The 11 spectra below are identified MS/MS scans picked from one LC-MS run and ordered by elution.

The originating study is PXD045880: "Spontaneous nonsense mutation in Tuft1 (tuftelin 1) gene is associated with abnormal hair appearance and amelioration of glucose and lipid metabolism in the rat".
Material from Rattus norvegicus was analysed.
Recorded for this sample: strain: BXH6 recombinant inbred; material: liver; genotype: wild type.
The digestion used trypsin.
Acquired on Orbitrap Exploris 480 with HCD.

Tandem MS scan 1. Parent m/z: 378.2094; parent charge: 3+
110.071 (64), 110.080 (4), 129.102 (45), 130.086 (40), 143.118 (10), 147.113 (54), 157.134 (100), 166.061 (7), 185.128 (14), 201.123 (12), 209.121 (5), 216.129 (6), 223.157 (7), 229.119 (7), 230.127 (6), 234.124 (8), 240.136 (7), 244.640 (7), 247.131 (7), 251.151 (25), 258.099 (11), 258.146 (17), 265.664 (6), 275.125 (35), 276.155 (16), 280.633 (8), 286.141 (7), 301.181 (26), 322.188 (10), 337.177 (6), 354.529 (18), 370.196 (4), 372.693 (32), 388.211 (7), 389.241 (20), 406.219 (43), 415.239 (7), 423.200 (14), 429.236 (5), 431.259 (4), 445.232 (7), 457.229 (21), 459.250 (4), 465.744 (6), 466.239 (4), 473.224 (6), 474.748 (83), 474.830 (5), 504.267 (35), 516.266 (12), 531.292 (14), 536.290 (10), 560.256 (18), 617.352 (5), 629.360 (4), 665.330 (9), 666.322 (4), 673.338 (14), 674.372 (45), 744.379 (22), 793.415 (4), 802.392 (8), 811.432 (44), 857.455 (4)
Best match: ALHHGIDLEK, 0.99
PTMs: none
Elemental formula: C50H81N15O15
Monoisotopic mass: 1131.6037 Da
Backbone bonds with an ion: 9 of 9
Residues the ladder does not order: none
Peak identities: H immonium = 110.071, y1-18 = 129.102, y1-17 = 130.086, y1 = 147.113, a2 = 157.134, b2 = 185.128, int. ID-28 = 201.123, int. LH-28 = 223.157, int. ID = 229.119, b4^2 = 230.127, int. HH-28 = 247.131, int. LH = 251.151, y2-18 = 258.146, int. HH = 275.125, y2 = 276.155, int. GID = 286.141, b3 = 322.188, y9^3 = 354.529, b7^2 = 372.693, int. LHH = 388.211, y3 = 389.241, y7^2 = 406.219, int. HGID = 423.200, b8^2 = 429.236, int. LHHG = 445.232, b4 = 459.250, y8-18^2 = 465.744, y8-17^2 = 466.239, y8^2 = 474.748, y4 = 504.267, b5 = 516.266, y9^2 = 531.292, y5 = 617.352, y6 = 674.372, b7 = 744.379, y7-18 = 793.415, y7 = 811.432, b8 = 857.455

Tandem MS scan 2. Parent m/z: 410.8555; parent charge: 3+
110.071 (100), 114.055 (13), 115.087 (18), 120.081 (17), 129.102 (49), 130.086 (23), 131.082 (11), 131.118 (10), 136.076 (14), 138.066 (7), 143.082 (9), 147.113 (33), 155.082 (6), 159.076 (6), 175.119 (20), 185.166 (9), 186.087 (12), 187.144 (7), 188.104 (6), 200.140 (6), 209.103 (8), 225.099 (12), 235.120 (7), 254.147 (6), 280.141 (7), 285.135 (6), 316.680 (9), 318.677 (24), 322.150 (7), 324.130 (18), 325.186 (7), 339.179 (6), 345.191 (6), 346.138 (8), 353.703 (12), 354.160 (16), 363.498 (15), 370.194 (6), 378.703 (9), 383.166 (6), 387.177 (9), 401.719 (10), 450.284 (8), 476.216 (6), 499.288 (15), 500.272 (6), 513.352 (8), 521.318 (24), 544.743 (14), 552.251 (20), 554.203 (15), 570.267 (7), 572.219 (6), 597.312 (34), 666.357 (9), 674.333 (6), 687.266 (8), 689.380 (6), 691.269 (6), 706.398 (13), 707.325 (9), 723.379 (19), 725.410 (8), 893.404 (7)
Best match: AAHFLHGC[Methylthio]NSK, 0.99
PTMs: methylthio (MMTS) blocking on C8
Elemental formula: C52H79N17O14S2
Monoisotopic mass: 1229.5434 Da
Backbone bonds with an ion: 6 of 10
Residues the ladder does not order: F4-L5, G7-S10
Peak identities: H immonium = 110.071, a2 = 115.087, F immonium = 120.081, y1-18 = 129.102, y1-17 = 130.086, b2 = 143.082, y1 = 147.113, b3 = 280.141, b6^2 = 339.179, y6^2 = 346.138, y9^3 = 363.498, y10^3 = 387.177, y8^2 = 476.216, y9^2 = 544.743, y5 = 554.203, y6 = 691.269

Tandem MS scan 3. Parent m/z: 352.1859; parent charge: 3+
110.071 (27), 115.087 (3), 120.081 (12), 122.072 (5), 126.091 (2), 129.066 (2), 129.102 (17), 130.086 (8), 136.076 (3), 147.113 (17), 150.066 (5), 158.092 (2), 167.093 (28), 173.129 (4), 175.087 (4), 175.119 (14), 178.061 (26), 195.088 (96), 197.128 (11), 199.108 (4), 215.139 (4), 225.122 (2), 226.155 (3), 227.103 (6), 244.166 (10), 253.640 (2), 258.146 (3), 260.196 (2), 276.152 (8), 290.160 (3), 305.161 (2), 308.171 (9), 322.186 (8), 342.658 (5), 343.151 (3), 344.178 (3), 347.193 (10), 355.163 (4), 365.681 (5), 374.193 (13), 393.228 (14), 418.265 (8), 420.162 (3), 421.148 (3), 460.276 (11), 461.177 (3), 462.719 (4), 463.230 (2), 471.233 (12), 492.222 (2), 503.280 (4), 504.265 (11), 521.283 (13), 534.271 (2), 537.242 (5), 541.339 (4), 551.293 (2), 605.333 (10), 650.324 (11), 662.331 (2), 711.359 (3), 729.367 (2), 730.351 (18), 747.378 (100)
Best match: IGHPEQAFR, 0.99
PTMs: none
Elemental formula: C47H71N15O13
Monoisotopic mass: 1053.5356 Da
Backbone bonds with an ion: 7 of 8
Residues the ladder does not order: G2-H3
Peak identities: H immonium = 110.071, F immonium = 120.081, y1-17 = 158.092, int. GH-28 = 167.093, y1 = 175.119, int. GH = 195.088, int. PE-28 = 199.108, int. PE = 227.103, b3-18 = 290.160, y2-17 = 305.161, b3 = 308.171, y2 = 322.186, int. PEQ = 355.163, y6-17^2 = 365.681, y6^2 = 374.193, y3 = 393.228, y8-17^2 = 462.719, y8^2 = 471.233, int. HPEQ = 492.222, y4 = 521.283, b5 = 534.271, y5 = 650.324, b6 = 662.331, y6-18 = 729.367, y6-17 = 730.351, y6 = 747.378

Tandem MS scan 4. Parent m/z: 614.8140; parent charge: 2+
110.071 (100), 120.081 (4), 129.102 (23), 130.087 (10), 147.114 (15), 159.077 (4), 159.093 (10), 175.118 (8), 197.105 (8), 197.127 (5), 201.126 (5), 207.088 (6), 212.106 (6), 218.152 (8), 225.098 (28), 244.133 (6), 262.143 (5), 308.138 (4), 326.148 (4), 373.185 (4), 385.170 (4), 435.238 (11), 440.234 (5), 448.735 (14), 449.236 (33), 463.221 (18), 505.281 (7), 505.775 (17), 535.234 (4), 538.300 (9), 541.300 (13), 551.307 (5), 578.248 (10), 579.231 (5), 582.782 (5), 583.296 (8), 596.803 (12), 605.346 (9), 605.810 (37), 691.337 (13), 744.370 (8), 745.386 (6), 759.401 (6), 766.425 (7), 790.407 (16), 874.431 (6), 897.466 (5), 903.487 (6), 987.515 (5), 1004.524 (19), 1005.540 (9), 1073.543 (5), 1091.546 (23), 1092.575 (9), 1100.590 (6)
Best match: HSTIVLDSNDK, 0.99
PTMs: none
Elemental formula: C51H85N15O20
Monoisotopic mass: 1227.6095 Da
Backbone bonds with an ion: 9 of 10
Residues the ladder does not order: S8-N9
Peak identities: H immonium = 110.071, y1-18 = 129.102, y1-17 = 130.087, y1 = 147.114, a2 = 197.105, b2-18 = 207.088, b2 = 225.098, y2-18 = 244.133, y2 = 262.143, b3-18 = 308.138, b3 = 326.148, y4 = 463.221, b5 = 538.300, y5 = 578.248, prec-18^2 = 605.810, y6 = 691.337, b7 = 766.425, y7 = 790.407, y8 = 903.487, y9-17 = 987.515, y9 = 1004.524, y10-18 = 1073.543, y10 = 1091.546

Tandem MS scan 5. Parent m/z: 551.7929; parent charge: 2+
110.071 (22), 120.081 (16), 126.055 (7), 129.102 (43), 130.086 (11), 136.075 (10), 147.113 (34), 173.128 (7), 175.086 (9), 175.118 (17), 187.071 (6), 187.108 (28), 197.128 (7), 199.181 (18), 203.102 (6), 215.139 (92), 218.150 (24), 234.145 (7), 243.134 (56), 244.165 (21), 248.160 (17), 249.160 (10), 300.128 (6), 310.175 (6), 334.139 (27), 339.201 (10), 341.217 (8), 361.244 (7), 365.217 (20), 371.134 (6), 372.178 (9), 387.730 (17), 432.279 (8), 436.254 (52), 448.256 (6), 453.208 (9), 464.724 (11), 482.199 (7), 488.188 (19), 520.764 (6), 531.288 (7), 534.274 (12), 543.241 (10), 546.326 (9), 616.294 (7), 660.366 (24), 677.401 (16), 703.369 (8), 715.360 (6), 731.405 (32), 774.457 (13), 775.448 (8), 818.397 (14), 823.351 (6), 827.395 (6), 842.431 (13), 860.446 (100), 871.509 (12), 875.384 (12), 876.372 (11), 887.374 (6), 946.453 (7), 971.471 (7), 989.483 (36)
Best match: LEEANNALTK, 0.99
PTMs: none
Elemental formula: C46H79N13O18
Monoisotopic mass: 1101.5666 Da
Backbone bonds with an ion: 9 of 9
Residues the ladder does not order: none
Peak identities: y1-18 = 129.102, y1-17 = 130.086, y1 = 147.113, a2 = 215.139, b2 = 243.134, y2 = 248.160, int. ANN = 300.128, y3 = 361.244, b3 = 372.178, y4 = 432.279, y5 = 546.326, y6 = 660.366, y7 = 731.405, y8-18 = 842.431, y8 = 860.446, y9-18 = 971.471, y9 = 989.483

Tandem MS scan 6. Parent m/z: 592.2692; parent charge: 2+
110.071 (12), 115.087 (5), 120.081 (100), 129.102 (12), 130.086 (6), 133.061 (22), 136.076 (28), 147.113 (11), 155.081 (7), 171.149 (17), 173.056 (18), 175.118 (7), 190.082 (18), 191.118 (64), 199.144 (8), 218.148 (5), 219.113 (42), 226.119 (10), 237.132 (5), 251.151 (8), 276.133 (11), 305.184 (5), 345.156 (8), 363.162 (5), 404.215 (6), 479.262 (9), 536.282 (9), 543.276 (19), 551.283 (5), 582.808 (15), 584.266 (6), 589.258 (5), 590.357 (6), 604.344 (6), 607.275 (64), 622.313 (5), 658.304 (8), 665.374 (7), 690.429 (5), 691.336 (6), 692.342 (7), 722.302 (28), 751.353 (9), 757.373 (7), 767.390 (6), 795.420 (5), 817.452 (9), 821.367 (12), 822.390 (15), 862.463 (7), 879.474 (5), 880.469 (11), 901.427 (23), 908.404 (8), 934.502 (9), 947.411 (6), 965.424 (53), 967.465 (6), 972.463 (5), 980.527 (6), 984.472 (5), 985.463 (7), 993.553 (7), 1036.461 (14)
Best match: FAGSVDPTM[Oxidation]DK, 0.99
PTMs: oxidation on M9
Elemental formula: C50H78N12O19S
Monoisotopic mass: 1182.5227 Da
Backbone bonds with an ion: 7 of 10
Residues the ladder does not order: P7-D10
Peak identities: F immonium = 120.081, y1-18 = 129.102, y1-17 = 130.086, y1 = 147.113, a2 = 191.118, b2 = 219.113, b3 = 276.133, b4-18 = 345.156, b4 = 363.162, y5-64 = 543.276, y5 = 607.275, y6-64 = 658.304, y6 = 722.302, y7-64 = 757.373, y7 = 821.367, y9-64 = 901.427, y8 = 908.404, y9-18 = 947.411, y9 = 965.424, y10-64 = 972.463, y10 = 1036.461

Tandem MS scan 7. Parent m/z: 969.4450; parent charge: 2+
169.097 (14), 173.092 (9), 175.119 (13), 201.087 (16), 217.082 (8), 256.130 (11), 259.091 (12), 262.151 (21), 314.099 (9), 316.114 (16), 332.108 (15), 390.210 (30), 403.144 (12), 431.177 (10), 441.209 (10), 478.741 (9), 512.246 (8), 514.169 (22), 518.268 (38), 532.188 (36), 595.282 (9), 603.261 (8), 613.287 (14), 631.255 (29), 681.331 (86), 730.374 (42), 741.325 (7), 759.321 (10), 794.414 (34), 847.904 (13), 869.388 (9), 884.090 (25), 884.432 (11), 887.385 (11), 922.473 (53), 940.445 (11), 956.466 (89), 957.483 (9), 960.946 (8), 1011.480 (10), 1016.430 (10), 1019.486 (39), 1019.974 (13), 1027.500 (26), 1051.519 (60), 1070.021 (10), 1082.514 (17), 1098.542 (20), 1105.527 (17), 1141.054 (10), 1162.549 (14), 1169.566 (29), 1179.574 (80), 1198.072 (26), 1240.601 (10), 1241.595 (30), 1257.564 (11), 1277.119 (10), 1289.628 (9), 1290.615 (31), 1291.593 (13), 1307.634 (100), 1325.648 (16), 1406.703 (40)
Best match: AEDSEVQQEQIYQQSR, 0.99
PTMs: none
Elemental formula: C79H124N24O33
Monoisotopic mass: 1936.8763 Da
Backbone bonds with an ion: 14 of 15
Residues the ladder does not order: A1-E2
Peak identities: a2 = 173.092, y1 = 175.119, b2 = 201.087, int. SE = 217.082, y2 = 262.151, int. EDS-18 = 314.099, b3 = 316.114, int. EDS = 332.108, y3 = 390.210, b4 = 403.144, int. DSEV = 431.177, y4 = 518.268, b5 = 532.188, a6 = 603.261, b6 = 631.255, y5 = 681.331, b7 = 759.321, y6 = 794.414, y7 = 922.473, y8 = 1051.519, y9-17 = 1162.549, y9 = 1179.574, b11 = 1257.564, y10-18 = 1289.628, y10-17 = 1290.615, y10 = 1307.634, y11 = 1406.703

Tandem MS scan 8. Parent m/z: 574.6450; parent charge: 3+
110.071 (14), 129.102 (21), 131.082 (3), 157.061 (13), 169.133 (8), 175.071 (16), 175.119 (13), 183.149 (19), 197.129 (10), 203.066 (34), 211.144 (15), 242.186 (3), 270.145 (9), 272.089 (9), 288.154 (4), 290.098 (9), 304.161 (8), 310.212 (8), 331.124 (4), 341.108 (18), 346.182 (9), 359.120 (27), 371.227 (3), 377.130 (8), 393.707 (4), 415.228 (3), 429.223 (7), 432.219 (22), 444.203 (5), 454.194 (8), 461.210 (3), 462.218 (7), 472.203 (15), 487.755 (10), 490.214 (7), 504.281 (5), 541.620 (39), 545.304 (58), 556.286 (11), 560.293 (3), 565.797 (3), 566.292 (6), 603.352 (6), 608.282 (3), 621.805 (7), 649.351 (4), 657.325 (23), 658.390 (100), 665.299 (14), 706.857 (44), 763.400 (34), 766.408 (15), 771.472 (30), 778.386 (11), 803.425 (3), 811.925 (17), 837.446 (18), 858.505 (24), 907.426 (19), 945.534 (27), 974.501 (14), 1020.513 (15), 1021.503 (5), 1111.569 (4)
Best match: VPLVAMHHAYVVTER, 0.99
PTMs: none
Elemental formula: C78H124N22O20S
Monoisotopic mass: 1720.9083 Da
Backbone bonds with an ion: 13 of 14
Residues the ladder does not order: V12-T13
Peak identities: H immonium = 110.071, a2 = 169.133, y1 = 175.119, b2 = 197.129, y2 = 304.161, b3 = 310.212, y8^2 = 487.755, y4 = 504.281, y14^3 = 541.620, y9^2 = 556.286, b10^2 = 560.293, y5 = 603.352, y10^2 = 621.805, int. PLVAMH = 649.351, y11^2 = 657.325, y12^2 = 706.857, y13^2 = 763.400, y6 = 766.408, y14^2 = 811.925, y7 = 837.446, y8 = 974.501, y9 = 1111.569

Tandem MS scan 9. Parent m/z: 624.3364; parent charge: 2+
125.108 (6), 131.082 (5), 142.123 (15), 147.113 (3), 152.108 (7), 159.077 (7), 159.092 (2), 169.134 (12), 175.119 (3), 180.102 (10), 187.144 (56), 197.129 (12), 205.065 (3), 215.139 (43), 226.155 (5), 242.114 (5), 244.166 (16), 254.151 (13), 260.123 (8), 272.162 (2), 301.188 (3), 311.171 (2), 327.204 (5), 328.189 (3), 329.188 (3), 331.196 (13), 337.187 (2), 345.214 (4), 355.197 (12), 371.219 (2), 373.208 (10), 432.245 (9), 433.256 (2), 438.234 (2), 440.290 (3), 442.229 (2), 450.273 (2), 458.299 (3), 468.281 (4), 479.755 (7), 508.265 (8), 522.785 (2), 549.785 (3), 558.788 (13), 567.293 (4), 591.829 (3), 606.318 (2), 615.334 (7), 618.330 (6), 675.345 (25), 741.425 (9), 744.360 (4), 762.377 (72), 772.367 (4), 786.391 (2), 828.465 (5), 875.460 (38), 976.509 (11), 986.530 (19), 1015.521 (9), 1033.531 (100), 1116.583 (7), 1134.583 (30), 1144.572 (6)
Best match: LTGTLSGWTSPK, 0.99
PTMs: none
Elemental formula: C56H90N14O18
Monoisotopic mass: 1246.6558 Da
Backbone bonds with an ion: 11 of 11
Residues the ladder does not order: none
Peak identities: int. TG-28 = 131.082, y1 = 147.113, int. TG = 159.077, W immonium = 159.092, a2 = 187.144, b2-18 = 197.129, b2 = 215.139, y2-18 = 226.155, int. TGT-18 = 242.114, y2 = 244.166, b3-18 = 254.151, int. TGT = 260.123, b3 = 272.162, y3 = 331.196, a4 = 345.214, b4-18 = 355.197, b4 = 373.208, y4 = 432.245, y8^2 = 438.234, b5-18 = 468.281, y9-18^2 = 479.755, y10-18^2 = 508.265, y11-18^2 = 558.788, prec-18^2 = 615.334, y5 = 618.330, y6 = 675.345, y7-18 = 744.360, y7 = 762.377, y8 = 875.460, y9 = 976.509, y10-18 = 1015.521, y10 = 1033.531, y11 = 1134.583

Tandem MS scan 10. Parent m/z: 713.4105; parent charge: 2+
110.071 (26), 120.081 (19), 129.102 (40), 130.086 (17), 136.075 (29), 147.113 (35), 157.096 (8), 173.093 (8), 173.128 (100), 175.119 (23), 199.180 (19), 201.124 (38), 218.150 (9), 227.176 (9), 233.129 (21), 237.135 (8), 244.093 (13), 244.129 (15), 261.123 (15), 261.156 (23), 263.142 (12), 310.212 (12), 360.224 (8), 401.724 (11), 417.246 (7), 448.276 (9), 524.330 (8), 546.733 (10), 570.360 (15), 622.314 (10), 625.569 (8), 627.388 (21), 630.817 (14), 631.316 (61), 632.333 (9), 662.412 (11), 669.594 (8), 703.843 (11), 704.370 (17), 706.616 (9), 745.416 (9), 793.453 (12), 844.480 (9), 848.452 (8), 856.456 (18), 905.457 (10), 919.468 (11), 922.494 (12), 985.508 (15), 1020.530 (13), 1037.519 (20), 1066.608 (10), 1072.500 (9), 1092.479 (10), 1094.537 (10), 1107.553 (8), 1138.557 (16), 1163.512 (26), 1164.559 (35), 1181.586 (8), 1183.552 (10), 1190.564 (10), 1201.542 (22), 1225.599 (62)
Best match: LTLLHYDPIVNK, 0.98
PTMs: none
Elemental formula: C67H108N16O18
Monoisotopic mass: 1424.8028 Da
Backbone bonds with an ion: 6 of 11
Residues the ladder does not order: L1-L4, Y6-D7, P8-I9
Peak identities: H immonium = 110.071, y1-18 = 129.102, y1-17 = 130.086, Y immonium = 136.075, y1 = 147.113, y2-17 = 244.129, y2 = 261.156, b3-18 = 310.212, y3 = 360.224, y5 = 570.360, y7 = 848.452, b7 = 856.456, y8 = 985.508
Likely also present: SISTDEMTLSTLK (2+, m/z 713.36): b2 = 201.124, y4 = 448.276, y6 = 662.412, y7 = 793.453, y8 = 922.494, y9 = 1037.519, y11 = 1225.599

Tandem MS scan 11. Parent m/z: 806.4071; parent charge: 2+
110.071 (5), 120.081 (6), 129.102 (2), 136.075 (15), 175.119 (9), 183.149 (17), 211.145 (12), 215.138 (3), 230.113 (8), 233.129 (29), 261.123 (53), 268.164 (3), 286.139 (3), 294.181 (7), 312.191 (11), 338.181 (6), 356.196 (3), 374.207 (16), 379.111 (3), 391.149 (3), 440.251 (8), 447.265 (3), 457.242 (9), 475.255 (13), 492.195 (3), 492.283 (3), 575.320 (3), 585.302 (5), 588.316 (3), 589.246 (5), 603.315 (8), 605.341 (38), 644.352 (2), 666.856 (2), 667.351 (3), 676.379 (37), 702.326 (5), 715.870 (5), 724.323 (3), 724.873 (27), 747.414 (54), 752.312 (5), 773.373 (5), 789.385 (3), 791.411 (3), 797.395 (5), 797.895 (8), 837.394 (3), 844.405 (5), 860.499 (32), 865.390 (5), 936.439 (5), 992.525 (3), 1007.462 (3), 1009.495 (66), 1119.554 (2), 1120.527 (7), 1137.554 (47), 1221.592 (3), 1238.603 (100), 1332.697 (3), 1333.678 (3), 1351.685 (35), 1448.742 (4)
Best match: YPITQC[Methylthio]LAAPAVYR, 0.99
PTMs: methylthio (MMTS) blocking on C6
Elemental formula: C73H114N18O19S2
Monoisotopic mass: 1610.7949 Da
Backbone bonds with an ion: 11 of 13
Residues the ladder does not order: P10-V12
Peak identities: Y immonium = 136.075, y1 = 175.119, int. PI-28 = 183.149, int. PI = 211.145, int. IT = 215.138, int. TQ = 230.113, a2 = 233.129, b2 = 261.123, int. PAV = 268.164, int. PIT-18 = 294.181, int. PIT = 312.191, y2 = 338.181, b3-18 = 356.196, b3 = 374.207, int. TQC[Methylthio] = 379.111, int. QC[Methylthio]L = 391.149, int. PITQ = 440.251, b4-18 = 457.242, b4 = 475.255, int. ITQC[Methylthio] = 492.195, a5 = 575.320, b5-18 = 585.302, y5-17 = 588.316, int. PITQC[Methylthio] = 589.246, b5 = 603.315, y5 = 605.341, y6 = 676.379, y13-18^2 = 715.870, y13^2 = 724.873, y7 = 747.414, b6 = 752.312, prec-18^2 = 797.395, prec-17^2 = 797.895, a7 = 837.394, y8 = 860.499, b7 = 865.390, b8 = 936.439, b9 = 1007.462, y9 = 1009.495, y10-17 = 1120.527, y10 = 1137.554, y11 = 1238.603, y12-18 = 1333.678, y12 = 1351.685, y13 = 1448.742